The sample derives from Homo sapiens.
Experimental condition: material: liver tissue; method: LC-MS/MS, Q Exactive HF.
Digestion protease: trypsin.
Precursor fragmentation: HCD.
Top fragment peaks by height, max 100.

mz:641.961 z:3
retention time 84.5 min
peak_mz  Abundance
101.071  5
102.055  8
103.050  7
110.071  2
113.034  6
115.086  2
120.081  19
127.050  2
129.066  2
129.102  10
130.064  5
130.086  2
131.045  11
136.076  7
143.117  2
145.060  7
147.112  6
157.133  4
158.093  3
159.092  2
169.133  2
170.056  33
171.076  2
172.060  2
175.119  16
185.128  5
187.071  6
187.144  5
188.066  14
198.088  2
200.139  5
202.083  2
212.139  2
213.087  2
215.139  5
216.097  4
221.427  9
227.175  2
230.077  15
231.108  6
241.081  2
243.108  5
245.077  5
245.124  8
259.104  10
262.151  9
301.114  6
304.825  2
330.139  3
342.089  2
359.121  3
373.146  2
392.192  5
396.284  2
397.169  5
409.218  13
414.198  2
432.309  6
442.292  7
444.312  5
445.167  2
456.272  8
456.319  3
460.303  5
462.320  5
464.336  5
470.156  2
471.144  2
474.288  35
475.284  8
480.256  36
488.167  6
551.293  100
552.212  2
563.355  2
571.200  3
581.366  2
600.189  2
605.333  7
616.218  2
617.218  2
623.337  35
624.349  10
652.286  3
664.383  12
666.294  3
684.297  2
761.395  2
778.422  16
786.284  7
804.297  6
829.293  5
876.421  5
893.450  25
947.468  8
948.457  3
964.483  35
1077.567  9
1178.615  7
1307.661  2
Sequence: [Carbamyl]-SGANDEETLADNIAAFSR, probability 99%
Mods: carbamylation on the N-terminus
Explained intensity: 63%
Organism: Homo sapiens
Neutral mass: 1922.861 Da
Order taken from the database: D5-E6
Peaks accounted for: 175.119 y1, 262.151 y2, 409.218 y3, 480.256 y4, 551.293 y5, 664.383 y6, 778.422 y7, 893.450 y8, 964.483 y9, 1077.567 y10, 1178.615 y11, 1307.661 y12, 131.045 b1, 188.066 b2, 259.104 b3, 373.146 b4, 617.218 b6, 158.093 y1-NH3, 245.124 y2-NH3, 392.192 y3-NH3, 761.395 y7-NH3, 876.421 y8-NH3, 170.056 b2-H2O, 471.144 b5-NH3, 600.189 b6-NH3, 829.293 b8-H2O, 103.050 a1, 231.108 a3, 101.071 internal GA-CO, 129.066 internal GA, 157.133 internal LA-CO, 185.128 internal LA, 187.071 internal AD, 187.144 internal TL-CO, 202.083 internal ND-CO, 215.139 internal TL, 230.077 internal ND, 243.108 internal GAN, 245.077 internal DE, 301.114 internal AND, 359.121 internal NDE, 414.198 internal LADN, 102.055 immonium E, 120.081 immonium F